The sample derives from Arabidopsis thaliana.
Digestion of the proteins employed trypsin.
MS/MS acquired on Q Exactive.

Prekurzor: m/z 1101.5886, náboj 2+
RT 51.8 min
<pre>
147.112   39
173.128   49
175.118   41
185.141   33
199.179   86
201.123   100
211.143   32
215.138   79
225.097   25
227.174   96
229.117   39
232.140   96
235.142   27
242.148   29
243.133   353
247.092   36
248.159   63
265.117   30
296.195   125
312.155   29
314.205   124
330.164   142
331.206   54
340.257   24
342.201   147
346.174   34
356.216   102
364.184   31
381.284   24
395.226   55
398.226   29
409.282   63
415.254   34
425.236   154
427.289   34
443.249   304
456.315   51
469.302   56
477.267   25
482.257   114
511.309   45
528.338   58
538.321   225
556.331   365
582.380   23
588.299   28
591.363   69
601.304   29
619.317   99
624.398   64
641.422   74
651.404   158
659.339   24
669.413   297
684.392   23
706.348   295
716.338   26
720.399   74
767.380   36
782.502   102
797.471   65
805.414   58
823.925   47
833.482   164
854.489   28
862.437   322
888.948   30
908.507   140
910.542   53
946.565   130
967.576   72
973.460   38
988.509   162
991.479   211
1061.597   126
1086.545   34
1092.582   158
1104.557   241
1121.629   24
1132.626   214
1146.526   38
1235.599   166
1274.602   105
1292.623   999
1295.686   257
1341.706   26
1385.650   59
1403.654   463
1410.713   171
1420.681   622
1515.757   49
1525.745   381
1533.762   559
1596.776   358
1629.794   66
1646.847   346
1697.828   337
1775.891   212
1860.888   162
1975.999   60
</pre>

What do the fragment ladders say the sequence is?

The neutral mass calculated from the precursor m/z 1101.5886 and charge 2+ is 2201.163 Da.

Beginning at water plus a proton (19.018), read the y ions from the C-terminus:
y1 147.112: +128.094 = K
y2 248.159: +101.047 = T
y3 395.226: +147.067 = F
y4 482.257: +87.031 = S
y5 619.317: +137.060 = H
y6 706.348: +87.031 = S
y7 805.414: +99.066 = V
y8 862.437: +57.023 = G
y9 991.479: +129.042 = E
y10 1104.557: +113.078 = L/I
y11 1235.599: +131.042 = M
y12 1292.623: +57.024 = G
y13 1420.681: +128.058 = Q
y14 1533.762: +113.081 = L/I
y15 1646.847: +113.085 = L/I
y16 1775.891: +129.044 = E
y18 1975.999: +200.108 = perhaps L/I + S, or T + V (order unknown)
Subtracting the last y ion from MH+: 226.17 = perhaps L/I + L/I

Start at 1.007 (a proton) and follow the b series from the N-terminus:
b2 227.174: +226.167 = perhaps L/I + L/I
b3 314.205: +87.031 = S
b4 427.289: +113.084 = L/I
b5 556.331: +129.042 = E
b6 669.413: +113.082 = L/I
b7 782.502: +113.089 = L/I
b9 967.576: +185.074 = perhaps A + N, or G + Q (order unknown)

That gives {226.167}SLELLQGMLEGVSHSFTK; these steps do not settle the rest. L stands for leucine or isoleucine, which have the same mass.

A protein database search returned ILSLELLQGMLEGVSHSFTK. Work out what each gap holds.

226.167 Da is IL, whose residues add up to 226.168.
The whole peptide comes to 2201.177 Da, against 2201.163 measured.

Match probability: 90%
Assigned peaks: y1 (147.112), y2 (248.159), y3 (395.226), y4 (482.257), y5 (619.317), y6 (706.348), y7 (805.414), y8 (862.437), y9 (991.479), y10 (1104.557), y11 (1235.599), y12 (1292.623), y13 (1420.681), y14 (1533.762), y14 2+ (767.380), y15 (1646.847), y15 2+ (823.925), y16 (1775.891), y18 (1975.999), y18 2+ (988.509), b2 (227.174), b3 (314.205), b4 (427.289), b5 (556.331), b6 (669.413), b7 (782.502), b9 (967.576), y5-H2O (601.304), y9-H2O (973.460), y10-H2O (1086.545), y12-H2O (1274.602), y13-NH3 (1403.654), y14-H2O (1515.757), b3-H2O (296.195), b4-H2O (409.282), b5-H2O (538.321), b6-H2O (651.404), a2 (199.179), a5 (528.338), a6 (641.422), precursor-H2O 2+ (1092.582), internal-LS-CO (173.128), internal-LS (201.123), internal-SH (225.097), internal-LQ (242.148), internal-SLE-H2O (312.155), internal-SLE (330.164), internal-LEL (356.216), internal-LSLE (443.249), internal-LELL (469.302)
Another precursor seems to contribute: LEVYTADDYADILEFLVGR, 2+, precursor 1101.55. Ions: y1 (175.118), y2 (232.140), b2 (243.133), y3 (331.206), b3 (342.201), y6 (720.399), y7 (833.482), y8 (946.565), y9 (1061.597), y10 (1132.626), y11 (1295.686), y12 (1410.713), y13 (1525.745), y14 (1596.776), y15 (1697.828), y16 (1860.888)